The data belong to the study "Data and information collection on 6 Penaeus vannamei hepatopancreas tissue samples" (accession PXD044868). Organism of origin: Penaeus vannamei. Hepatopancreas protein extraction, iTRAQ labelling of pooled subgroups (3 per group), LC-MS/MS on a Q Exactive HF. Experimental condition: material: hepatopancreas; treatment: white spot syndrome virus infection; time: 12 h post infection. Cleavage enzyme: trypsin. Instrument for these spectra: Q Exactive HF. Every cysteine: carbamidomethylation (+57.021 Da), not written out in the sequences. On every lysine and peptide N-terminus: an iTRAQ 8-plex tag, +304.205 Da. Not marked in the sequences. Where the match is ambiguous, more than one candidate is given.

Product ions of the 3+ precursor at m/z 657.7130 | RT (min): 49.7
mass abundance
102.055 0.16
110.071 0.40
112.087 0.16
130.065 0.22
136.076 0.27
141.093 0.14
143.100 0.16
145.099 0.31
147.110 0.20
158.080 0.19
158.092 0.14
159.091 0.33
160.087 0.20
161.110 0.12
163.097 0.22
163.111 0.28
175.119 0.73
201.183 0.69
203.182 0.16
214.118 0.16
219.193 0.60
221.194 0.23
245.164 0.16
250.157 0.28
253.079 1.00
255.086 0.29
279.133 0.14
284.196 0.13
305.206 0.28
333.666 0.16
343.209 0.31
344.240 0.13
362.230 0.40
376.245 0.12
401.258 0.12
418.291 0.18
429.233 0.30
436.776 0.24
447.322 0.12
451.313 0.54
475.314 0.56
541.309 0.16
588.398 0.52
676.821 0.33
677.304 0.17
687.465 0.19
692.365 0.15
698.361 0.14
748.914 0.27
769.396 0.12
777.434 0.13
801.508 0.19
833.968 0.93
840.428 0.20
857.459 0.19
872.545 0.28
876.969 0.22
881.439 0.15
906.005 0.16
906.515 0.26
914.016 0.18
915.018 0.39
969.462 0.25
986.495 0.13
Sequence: GIIVNAIEAASERPAR
Match confidence: 99%
Mods: only the fixed ones
Chemical formula: C78[13C]7H147N26[15N]O26
Precursor error: -2.2 ppm
Matched intensity: 34%
From protein: Phosphoglycolate phosphatase (C7M84_024263, A0A3R7Q051)
Residues: 206-221
Observed mass: 1970.117 Da
Cleavage: one end was not made by the enzyme
Order not shown by the fragments: A9-E12, P14-A15
Assignments:
| m/z | ion |
|---|---|
| 102.055 | E immonium |
| 112.087 | R-17 immonium |
| 158.092 | y1-17 |
| 175.119 | y1 |
| 250.157 | y4(2+) |
| 343.209 | y3 |
| 362.230 | b1 |
| 429.233 | y8(2+) |
| 447.322 | a2 |
| 475.314 | b2 |
| 588.398 | b3 |
| 687.465 | b4 |
| 692.365 | y13(2+) |
| 698.361 | y6-17 |
| 748.914 | y14(2+) |
| 769.396 | y7-17 |
| 801.508 | b5 |
| 840.428 | y8-17 |
| 857.459 | y8 |
| 872.545 | b6 |
| 969.462 | y9-17 |
| 986.495 | y9 |